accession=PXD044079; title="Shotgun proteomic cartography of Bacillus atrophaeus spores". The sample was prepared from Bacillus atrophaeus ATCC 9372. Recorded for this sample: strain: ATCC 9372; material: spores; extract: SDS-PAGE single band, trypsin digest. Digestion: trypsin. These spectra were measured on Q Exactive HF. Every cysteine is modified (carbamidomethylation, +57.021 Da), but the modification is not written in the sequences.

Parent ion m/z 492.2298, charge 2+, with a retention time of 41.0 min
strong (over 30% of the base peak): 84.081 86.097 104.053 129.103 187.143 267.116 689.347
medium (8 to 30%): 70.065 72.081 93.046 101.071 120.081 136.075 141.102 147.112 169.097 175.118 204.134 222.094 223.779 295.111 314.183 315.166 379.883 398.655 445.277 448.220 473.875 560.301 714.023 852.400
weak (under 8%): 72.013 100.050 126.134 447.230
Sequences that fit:
  MYEDLQGK (confidence 0.99)
PTMs: none | Elemental formula: C42H66N10O15S | Monoisotopic mass: 982.4430 Da | Mass error: +2.1 ppm | Matched intensity: 66% | Bonds covered: 6 of 7 | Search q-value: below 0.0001 | Source protein: Dehydrogenase (BATR1942_20045, A0ABN3ZFS9) | Protein positions: 1-8 | Observed mass: 982.445 Da | Stretches of unproven order: L5-Q6
Explained peaks: 84.081 = imm K-NH3 | 86.097 = imm L/I | 101.071 = imm Q | 104.053 = imm M | 129.103 = y1-H2O | 136.075 = imm Y | 147.112 = y1 | 204.134 = y2 | 267.116 = a2 | 295.111 = b2 | 314.183 = y3-H2O | 315.166 = y3-NH3 | 445.277 = y4 | 560.301 = y5 | 689.347 = y6 | 852.400 = y7